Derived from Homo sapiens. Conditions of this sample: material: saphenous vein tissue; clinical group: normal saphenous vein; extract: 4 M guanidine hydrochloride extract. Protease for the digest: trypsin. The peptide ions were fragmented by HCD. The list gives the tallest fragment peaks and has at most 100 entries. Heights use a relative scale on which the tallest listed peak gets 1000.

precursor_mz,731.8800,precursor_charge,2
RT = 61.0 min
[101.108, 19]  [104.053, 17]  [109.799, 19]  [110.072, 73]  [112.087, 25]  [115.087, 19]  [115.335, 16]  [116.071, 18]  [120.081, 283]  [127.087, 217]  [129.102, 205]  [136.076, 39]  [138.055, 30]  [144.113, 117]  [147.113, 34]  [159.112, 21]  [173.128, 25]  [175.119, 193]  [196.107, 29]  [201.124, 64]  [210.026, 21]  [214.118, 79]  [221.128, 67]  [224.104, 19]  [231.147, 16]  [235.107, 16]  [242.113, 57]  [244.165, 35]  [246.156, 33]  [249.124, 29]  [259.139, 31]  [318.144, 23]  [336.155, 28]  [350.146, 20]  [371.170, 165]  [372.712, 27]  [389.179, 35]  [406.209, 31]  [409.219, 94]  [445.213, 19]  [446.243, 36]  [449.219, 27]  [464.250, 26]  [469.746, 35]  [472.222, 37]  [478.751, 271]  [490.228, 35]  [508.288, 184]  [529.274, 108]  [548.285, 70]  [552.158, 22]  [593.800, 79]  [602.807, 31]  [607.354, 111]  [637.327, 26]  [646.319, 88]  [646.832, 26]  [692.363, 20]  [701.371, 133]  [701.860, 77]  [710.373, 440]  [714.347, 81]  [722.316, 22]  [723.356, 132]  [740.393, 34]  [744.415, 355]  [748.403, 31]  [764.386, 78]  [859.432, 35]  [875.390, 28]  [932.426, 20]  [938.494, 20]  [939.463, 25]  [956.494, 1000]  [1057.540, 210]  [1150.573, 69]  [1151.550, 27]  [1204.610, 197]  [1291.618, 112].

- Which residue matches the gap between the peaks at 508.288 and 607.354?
  That is a gap of 99.066, so it matches valine (V) (residue mass 99.068).

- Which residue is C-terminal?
  Arginine, written R.

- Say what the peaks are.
  immonium K	101.108
immonium H	110.072
immonium R-NH3	112.087
immonium F	120.081
immonium Y	136.076
a_1	144.113
y_1	175.119
internal FT-CO	221.128
a_2	231.147
internal SF	235.107
b_2-NH3	242.113
y_2	246.156
internal FT	249.124
b_2	259.139
internal SFT-H2O	318.144
internal SFT	336.155
internal PDH	350.146
y_6^2	372.712
b_3-NH3	389.179
b_3	406.209
y_3	409.219
y_8-H2O^2	469.746
y_8^2	478.751
b_4-NH3	490.228
y_4	508.288
y_9^2	529.274
internal PDHVV	548.285
y_10-H2O^2	593.800
y_10^2	602.807
y_5	607.354
y_11^2	646.319
prec-NH3^2	723.356
y_6	744.415
y_7	859.432
y_8-NH3	939.463
y_8	956.494
y_9	1057.540
y_10	1204.610

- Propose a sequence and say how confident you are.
  (carb)-KSFTPDHVVYAR (good)

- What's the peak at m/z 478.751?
  The peak at m/z 478.751 is y_8^2: the last 8 residues (PDHVVYAR), charge 2+.

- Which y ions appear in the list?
  y1, y2, y3, y4, y5, y6, y7, y8, y9, y10 and y11.

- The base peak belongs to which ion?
  m/z 956.494 = y_8; the last 8 residues (PDHVVYAR), charge 1+.